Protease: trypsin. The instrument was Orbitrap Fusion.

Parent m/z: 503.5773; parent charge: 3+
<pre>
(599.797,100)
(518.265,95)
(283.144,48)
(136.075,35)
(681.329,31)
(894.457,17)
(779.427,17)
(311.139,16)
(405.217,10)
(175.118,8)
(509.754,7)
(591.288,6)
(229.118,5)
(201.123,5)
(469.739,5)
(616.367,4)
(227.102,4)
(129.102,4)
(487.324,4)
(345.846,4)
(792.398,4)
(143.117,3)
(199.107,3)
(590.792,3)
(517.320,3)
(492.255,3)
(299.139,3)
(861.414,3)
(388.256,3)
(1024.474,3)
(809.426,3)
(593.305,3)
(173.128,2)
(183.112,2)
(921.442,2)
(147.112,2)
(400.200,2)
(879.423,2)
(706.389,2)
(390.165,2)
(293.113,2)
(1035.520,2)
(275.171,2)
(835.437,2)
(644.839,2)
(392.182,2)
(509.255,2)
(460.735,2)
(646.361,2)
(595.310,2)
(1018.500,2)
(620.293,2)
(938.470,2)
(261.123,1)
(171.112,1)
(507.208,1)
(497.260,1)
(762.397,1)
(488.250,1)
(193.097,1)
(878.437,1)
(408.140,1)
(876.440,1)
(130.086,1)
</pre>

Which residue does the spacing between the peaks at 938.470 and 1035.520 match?
Delta = 97.050; match: proline (P) (residue mass 97.053).

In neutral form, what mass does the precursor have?
By the relation M = (m/z − 1.00728) × 3, M is 1507.710 Da.

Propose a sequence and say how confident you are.
FYYPEYESVRR
Probability: 99%
Close rivals: n/a

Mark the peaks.
mz,ion
599.797,y9++
518.265,y8++
283.144,a2
136.075,imm(Y)
681.329,y10++
311.139,b2
405.217,y6++
175.118,y1
509.754,y8-NH3++
591.288,y9-NH3++
469.739,y7++
227.102,int(PE)
345.846,y8+++
792.398,y6-NH3
199.107,int(PE-CO)
590.792,y9-H2O++
517.320,y4
809.426,y6
921.442,y7-NH3
400.200,y9+++
390.165,int(YPE)
293.113,int(EY)
1035.520,y8
509.255,y8-H2O++
460.735,y7-H2O++
646.361,y5
1018.500,y8-NH3
938.470,y7
261.123,int(YP)